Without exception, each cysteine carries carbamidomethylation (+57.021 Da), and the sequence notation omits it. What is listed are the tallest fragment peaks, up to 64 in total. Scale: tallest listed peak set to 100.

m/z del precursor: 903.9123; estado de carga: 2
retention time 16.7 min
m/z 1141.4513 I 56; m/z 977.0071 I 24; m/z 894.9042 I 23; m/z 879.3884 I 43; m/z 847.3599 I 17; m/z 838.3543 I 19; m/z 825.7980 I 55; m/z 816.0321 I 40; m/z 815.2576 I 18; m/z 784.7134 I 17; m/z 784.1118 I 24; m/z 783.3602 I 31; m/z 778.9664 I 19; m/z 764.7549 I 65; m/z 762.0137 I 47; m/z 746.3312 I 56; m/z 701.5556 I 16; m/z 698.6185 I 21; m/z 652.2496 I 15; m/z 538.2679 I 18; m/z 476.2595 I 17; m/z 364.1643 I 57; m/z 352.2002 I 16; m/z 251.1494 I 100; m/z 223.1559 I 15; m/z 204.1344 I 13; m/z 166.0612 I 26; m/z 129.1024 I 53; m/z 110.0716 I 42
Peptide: IHTGEKPYVCEECGK
Est. probability: 0.30
Competing matches: IHTGEKPYECVECGK 0.30; IHTGEKPYECIDCGK 0.25
More than one peptide fits the precursor and some of the fragments.
Measured neutral mass: 1805.810 Da
Assignments under the best match:
m/z 110.0716: immonium H
m/z 129.1024: y1-H2O
m/z 204.1344: y2
m/z 223.1559: a2
m/z 251.1494: b2
m/z 352.2002: b3
m/z 364.1643: y3
m/z 538.2679: b5
m/z 838.3543: y14-H2O++
m/z 847.3599: y14++
m/z 894.9042: parent-H2O++
m/z 1141.4513: y9

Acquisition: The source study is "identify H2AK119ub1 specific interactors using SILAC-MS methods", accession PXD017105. Biological source: Homo sapiens. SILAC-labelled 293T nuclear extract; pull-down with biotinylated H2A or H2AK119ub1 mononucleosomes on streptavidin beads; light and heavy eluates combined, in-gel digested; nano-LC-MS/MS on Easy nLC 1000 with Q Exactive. Recorded for this sample: strain: HEK293T; material: nuclear extract pull-down; extract: mononucleosome pull-down, in-gel digest; bait: H2AK119ub1 mononucleosome and unmodified H2A mononucleosome mixed. Proteolysis was carried out with trypsin. For these measurements the instrument was Q Exactive and fragmentation was done by HCD.